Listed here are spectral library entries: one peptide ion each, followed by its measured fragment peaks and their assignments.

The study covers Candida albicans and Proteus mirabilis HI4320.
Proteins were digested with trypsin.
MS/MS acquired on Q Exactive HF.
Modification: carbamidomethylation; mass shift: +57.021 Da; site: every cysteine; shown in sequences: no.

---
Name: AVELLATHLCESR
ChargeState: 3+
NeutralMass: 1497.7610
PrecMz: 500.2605
peak_mz: [120.081, 129.102, 130.086, 133.061, 133.785, 136.076, 143.118, 147.112, 151.087, 155.766, 157.097, 157.133, 158.092, 171.112, 173.091, 175.119, 183.113, 185.164, 186.087, 196.886, 197.128, 197.704, 199.180, 201.123, 207.113, 211.144, 215.139, 218.504, 227.174, 229.117, 243.133, 244.091, 251.150, 262.149, 288.202, 300.154, 301.184, 302.834, 310.148, 333.088, 551.220, 631.344, 661.321, 664.306, 744.422, 759.416, 774.406, 801.364, 900.516, 973.436, 974.455, 1067.624, 1516.659]
intensity: [695, 559, 157, 118, 93, 999, 913, 233, 151, 90, 135, 110, 142, 375, 94, 566, 115, 220, 173, 101, 201, 91, 397, 144, 259, 116, 471, 107, 189, 107, 252, 144, 133, 156, 676, 118, 100, 145, 98, 128, 228, 206, 222, 328, 167, 164, 377, 223, 116, 109, 123, 115, 118]
assignment: [null, null, null, null, null, null, "a2", null, null, null, null, null, "y1-NH3", "b2", null, "y1", null, null, null, null, null, null, null, null, null, null, null, null, null, null, null, null, null, "y2", null, "b3", null, null, "int(ATH)", null, "y4", null, null, "y5", null, null, null, "y6", null, null, null, null, null]
Reliability: high, 99%

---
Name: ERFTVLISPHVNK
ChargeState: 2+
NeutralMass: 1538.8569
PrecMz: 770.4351
peak_mz: [120.081, 129.102, 130.086, 136.076, 147.113, 175.118, 183.112, 199.180, 200.103, 200.139, 201.123, 204.134, 207.124, 209.092, 209.139, 213.160, 214.120, 223.154, 226.118, 227.175, 235.119, 237.134, 244.129, 261.156, 269.123, 286.150, 294.155, 296.197, 302.806, 304.138, 311.172, 315.166, 322.151, 333.171, 334.186, 342.203, 351.176, 360.223, 448.231, 464.766, 491.250, 497.281, 499.228, 576.830, 577.323, 590.825, 594.335, 633.335, 634.329, 681.366, 718.424, 746.418, 795.350, 823.396, 831.501, 859.505, 918.540, 928.523, 932.427, 946.534, 1099.497, 1152.650, 1180.649, 1251.707]
intensity: [277, 690, 197, 87, 354, 157, 115, 191, 91, 77, 82, 143, 569, 109, 120, 70, 77, 140, 184, 73, 667, 212, 146, 704, 194, 118, 93, 97, 71, 80, 66, 133, 132, 85, 122, 86, 67, 396, 100, 106, 93, 170, 69, 119, 135, 281, 262, 312, 87, 152, 118, 593, 68, 66, 240, 481, 247, 530, 65, 999, 67, 210, 213, 143]
assignment: ["immonium F", "y1-H2O", "y1-NH3", null, "y1", null, "int(TV-H2O)", "int(LI-CO)", null, null, "int(TV)", null, "int(PH-CO)", null, "int(HV-CO)", "int(VL)", "int(VN)", null, null, "int(LI)", "int(PH)", "int(HV)", "y2-NH3", "y2", "b2-NH3", "b2", null, null, null, "int(SPH-H2O)", null, null, "int(SPH)", null, "int(PHV)", null, "int(HVN)", "y3", "int(PHVN)", "b8-H2O 2+", null, "y4", null, null, null, "b10 2+", "y5", "b5", null, "y6", "a6", "b6", null, null, null, "b7", "a8", "b8-H2O", null, "b8", null, "a10", "b10", null]
Reliability: high, 98%

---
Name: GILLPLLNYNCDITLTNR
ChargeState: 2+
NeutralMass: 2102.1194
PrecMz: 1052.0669
peak_mz: [129.103, 133.080, 136.076, 143.118, 163.481, 171.112, 175.119, 183.149, 197.130, 199.181, 211.144, 211.181, 226.119, 227.175, 239.175, 268.166, 284.198, 289.161, 298.103, 302.798, 324.228, 369.142, 381.252, 390.207, 391.205, 454.231, 482.223, 553.257, 604.342, 676.318, 717.422, 832.450, 997.581, 1059.371, 1080.512, 1106.531, 1253.156, 1269.579, 1383.624, 1493.369, 1496.702, 1706.856, 1707.838]
intensity: [95, 80, 156, 399, 80, 755, 134, 281, 99, 148, 358, 91, 125, 87, 288, 107, 999, 99, 115, 236, 163, 472, 95, 147, 88, 112, 317, 169, 145, 123, 373, 112, 115, 104, 130, 203, 112, 105, 330, 93, 197, 547, 353]
assignment: [null, null, "immonium Y", "a2", null, "b2", "y1", "int(LP-CO)", null, "int(IL-CO)", "int(LP)", null, null, "int(IL)", null, null, "b3", "y2", null, null, "int(LLP)", null, null, "y3", null, null, null, null, "y5", null, "y6", "y7", null, null, null, "y9", null, "y10", "y11", null, "y12", "y14", null]
Reliability: high, 99%